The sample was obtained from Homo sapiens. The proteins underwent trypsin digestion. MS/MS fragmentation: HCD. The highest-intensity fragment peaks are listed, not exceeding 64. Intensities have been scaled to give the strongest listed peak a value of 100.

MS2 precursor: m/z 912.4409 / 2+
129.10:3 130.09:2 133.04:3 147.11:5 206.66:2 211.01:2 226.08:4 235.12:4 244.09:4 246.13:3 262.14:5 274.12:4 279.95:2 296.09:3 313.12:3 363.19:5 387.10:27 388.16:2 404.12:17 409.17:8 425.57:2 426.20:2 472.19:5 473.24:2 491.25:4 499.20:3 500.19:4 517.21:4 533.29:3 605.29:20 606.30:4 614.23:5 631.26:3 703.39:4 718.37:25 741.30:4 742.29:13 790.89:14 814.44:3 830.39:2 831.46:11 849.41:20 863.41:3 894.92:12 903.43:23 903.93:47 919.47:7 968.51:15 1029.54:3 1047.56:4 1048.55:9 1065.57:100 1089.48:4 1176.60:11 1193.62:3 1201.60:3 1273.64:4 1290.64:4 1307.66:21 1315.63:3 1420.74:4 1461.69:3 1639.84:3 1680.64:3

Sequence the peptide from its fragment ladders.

With m/z 912.4409 and charge 2+, the precursor has a neutral mass of 1822.867 Da.

Beginning at water plus a proton (19.018), read the y ions from the C-terminus:
y1 147.11: +128.09 = K
y2 262.14: +115.03 = D
y3 363.19: +101.05 = T
y4 491.25: +128.06 = Q
y5 605.29: +114.04 = N
y6 718.37: +113.08 = L/I
y7 831.46: +113.09 = L/I
y8 968.51: +137.05 = H
y9 1065.57: +97.06 = P
y10 1193.62: +128.05 = Q
y11 1307.66: +114.04 = N
y12 1420.74: +113.08 = L/I
From the last y ion to the intact peptide (MH+): 403.13 = a gap (residues unknown)

The b ladder begins at 1.007 (a proton) and is read from the N-terminus:
b2 244.09: +243.08 = a gap that fits D + Q, or E + N, or G + W (order open)
b3 404.12: +160.03 = C(+57.02)
b4 517.21: +113.09 = L/I
b5 631.26: +114.05 = N
b 1461.69: +830.43 = a gap (residues unknown)
From the last b ion to the whole peptide (MH+ - H2O): 344.17 = a gap (residues unknown)

Putting the steps together: <243.08>C(+57.02)LNQPHLLNQTDK. This is not a full sequence. L = Leu or Ile.

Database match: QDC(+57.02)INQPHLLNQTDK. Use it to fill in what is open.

QD accounts for the 243.08 gap (calc. 243.086).
Peptide mass: 1822.863 Da (calculated).

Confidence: 99%
Labelled peaks:
y1	147.11
y2	262.14
y3	363.19
y4	491.25
y5	605.29
y6	718.37
y7	831.46
y8	968.51
y9	1065.57
y9(2+)	533.29
y10	1193.62
y11	1307.66
y12	1420.74
y13(2+)	790.89
b2	244.09
b3	404.12
b4	517.21
b5	631.26
b12	1461.69
y1-18	129.10
y1-17	130.09
y4-18	473.24
y7-17	814.44
y9-18	1047.56
y9-17	1048.55
y10-17	1176.60
y11-17	1290.64
b2-18	226.08
b3-17	387.10
b4-18	499.20
b4-17	500.19
b5-17	614.23
b6-18	741.30
b6-17	742.29
b9-17	1089.48
b10-18	1201.60
b11-18	1315.63
b14-18(2+)	830.39
p-18(2+)	903.43
p-17(2+)	903.93
int. PH	235.12
int. C(+57.02)I-28	246.13
int. C(+57.02)I	274.12
int. C(+57.02)IN	388.16
int. PHLLNQ	703.39
imm C(cam)	133.04